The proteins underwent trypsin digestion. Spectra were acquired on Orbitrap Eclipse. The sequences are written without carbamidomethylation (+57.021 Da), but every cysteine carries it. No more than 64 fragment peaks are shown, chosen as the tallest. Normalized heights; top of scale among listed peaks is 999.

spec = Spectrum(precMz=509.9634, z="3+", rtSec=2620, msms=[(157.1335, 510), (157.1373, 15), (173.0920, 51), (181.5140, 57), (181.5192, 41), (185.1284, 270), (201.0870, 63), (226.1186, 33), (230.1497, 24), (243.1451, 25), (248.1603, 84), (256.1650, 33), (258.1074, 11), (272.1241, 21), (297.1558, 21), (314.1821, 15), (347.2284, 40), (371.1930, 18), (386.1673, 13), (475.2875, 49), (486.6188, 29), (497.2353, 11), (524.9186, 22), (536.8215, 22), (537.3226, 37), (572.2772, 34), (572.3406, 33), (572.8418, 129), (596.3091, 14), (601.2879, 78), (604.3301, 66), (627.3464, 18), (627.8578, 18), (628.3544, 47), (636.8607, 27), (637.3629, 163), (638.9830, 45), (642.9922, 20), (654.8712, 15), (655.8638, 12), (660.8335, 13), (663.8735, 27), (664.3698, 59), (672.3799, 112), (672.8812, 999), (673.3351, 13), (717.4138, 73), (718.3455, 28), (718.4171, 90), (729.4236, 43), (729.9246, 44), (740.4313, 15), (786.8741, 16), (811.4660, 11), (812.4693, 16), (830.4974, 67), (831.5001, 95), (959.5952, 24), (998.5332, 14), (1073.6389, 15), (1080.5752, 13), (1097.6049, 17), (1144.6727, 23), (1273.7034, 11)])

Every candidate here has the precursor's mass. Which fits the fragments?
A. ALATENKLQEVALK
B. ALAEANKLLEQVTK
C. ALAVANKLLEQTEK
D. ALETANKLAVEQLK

Candidate B, ALAEANKLLEQVTK.

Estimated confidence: 0.99
Marked peaks: [(157.13, "a2"), (185.13, "b2"), (230.15, "y2-H2O"), (248.16, "y2"), (256.17, "b3"), (272.12, "int. AEA"), (314.18, "int. ANK"), (347.23, "y3"), (371.19, "int. LEQ"), (386.17, "int. AEAN"), (475.29, "y4"), (536.82, "y9++"), (572.34, "y10++"), (604.33, "y5"), (627.86, "y11-H2O++"), (628.35, "y11-NH3++"), (636.86, "y11++"), (672.38, "y12++"), (717.41, "y6"), (811.47, "b8"), (830.50, "y7")]